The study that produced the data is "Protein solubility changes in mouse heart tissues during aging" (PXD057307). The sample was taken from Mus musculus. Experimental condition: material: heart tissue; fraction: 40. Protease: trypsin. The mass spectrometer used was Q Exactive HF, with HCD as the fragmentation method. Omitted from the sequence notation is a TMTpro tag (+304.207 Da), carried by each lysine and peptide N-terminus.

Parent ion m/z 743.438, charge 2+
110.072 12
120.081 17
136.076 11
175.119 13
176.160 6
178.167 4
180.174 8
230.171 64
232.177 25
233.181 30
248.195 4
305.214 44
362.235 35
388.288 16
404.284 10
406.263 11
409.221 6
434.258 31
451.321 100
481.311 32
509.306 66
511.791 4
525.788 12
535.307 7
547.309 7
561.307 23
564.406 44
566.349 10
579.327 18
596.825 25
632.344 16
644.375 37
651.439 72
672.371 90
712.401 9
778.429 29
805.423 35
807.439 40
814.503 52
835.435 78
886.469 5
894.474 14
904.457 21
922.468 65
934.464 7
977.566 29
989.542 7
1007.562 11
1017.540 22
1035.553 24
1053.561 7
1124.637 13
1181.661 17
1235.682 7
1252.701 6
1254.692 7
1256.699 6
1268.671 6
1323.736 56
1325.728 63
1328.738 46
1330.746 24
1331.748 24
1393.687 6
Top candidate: GFYYSLK
Confidence: almost certain
Mods: only the fixed ones
Formula: C60[13C]14H110N10[15N]4O17
Monoisotopic mass: 1484.8524 Da
Explained intensity: 56%
Bonds covered: 6 of 6
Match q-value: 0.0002
Organism: Mus musculus
Precursor neutral mass: 1484.861 Da
Order not fixed by the main ion series: none
Assignments:
| m/z | ion |
|---|---|
| 451.321 | y1 |
| 672.371 | b3 |
| 835.435 | b4 |
| 651.439 | y3 |
| 509.306 | b2 |
| 922.468 | b5 |
| 814.503 | y4 |
| 564.406 | y2 |
| 305.214 | cleaved tag |
| 807.439 | a4 |
| 644.375 | a3 |
| 362.235 | b1 |
| 481.311 | a2 |
| 977.566 | y5 |
| 1035.553 | b6 |
| 1017.540 | b6-H2O |
| 904.457 | b5-H2O |
| 120.081 | imm. F |
| 894.474 | a5 |
| 1124.637 | y6 |
| 136.076 | imm. Y |
| 1007.562 | a6 |